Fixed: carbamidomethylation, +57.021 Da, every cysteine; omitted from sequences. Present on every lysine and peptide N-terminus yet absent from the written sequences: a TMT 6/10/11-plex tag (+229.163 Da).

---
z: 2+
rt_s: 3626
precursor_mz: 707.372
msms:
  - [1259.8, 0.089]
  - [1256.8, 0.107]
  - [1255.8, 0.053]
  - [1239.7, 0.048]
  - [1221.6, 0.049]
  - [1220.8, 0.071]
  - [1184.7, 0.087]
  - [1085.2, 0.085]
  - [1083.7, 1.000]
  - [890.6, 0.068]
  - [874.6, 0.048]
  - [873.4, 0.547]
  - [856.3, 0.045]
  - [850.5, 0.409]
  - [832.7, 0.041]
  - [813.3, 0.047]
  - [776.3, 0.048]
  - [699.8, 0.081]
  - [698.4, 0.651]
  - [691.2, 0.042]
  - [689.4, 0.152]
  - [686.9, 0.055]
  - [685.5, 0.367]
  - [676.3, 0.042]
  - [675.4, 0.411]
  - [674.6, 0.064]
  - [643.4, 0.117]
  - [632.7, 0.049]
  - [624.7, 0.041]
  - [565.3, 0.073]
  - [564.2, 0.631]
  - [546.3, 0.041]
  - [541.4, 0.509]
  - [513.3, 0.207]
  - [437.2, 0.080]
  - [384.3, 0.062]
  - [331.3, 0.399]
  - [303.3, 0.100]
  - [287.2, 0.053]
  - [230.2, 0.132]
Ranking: {"TPIPPDCQTR": "98%"}
PTMs: only the fixed ones | Molecular formula: C57[13C]4H101N16[15N]O19S | Theoretical neutral mass: 1412.7285 Da | Backbone bonds with an ion: 5 of 9 | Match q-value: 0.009 | Source protein: S1/P1 Nuclease (PAPYR_6817, A0ABQ8UEG6) | Residues: 124-133 | Organism: Paratrimastix pyriformis | Measured neutral mass: 1412.729 Da | Residues the ladder does not order: P2-I3, P5-D6, C7-T9
Fragment assignments: 303.3 a_1+; 331.3 b_1+; 437.2 y_7++; 513.3 a_3+; 541.4 b_3+; 546.3 y_4-H2O+; 564.2 y_4+; 565.3 y_4+ isotope; 698.4 precursor-H2O++; 776.3 y_6+; 850.5 b_6+; 856.3 y_7-NH3+; 873.4 y_7+; 874.6 y_7+ isotope; 1083.7 y_9+; 1239.7 b_9+

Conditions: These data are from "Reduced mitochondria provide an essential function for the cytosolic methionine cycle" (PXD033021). Derived from Paratrimastix pyriformis. Experimental condition: material: cells; tmt channels: differential centrifugation subcellular fractions (LOPIT). Protease for the digest: trypsin. These are CID spectra acquired on Orbitrap Fusion. Expect fragment mass errors of up to 0.5 m/z.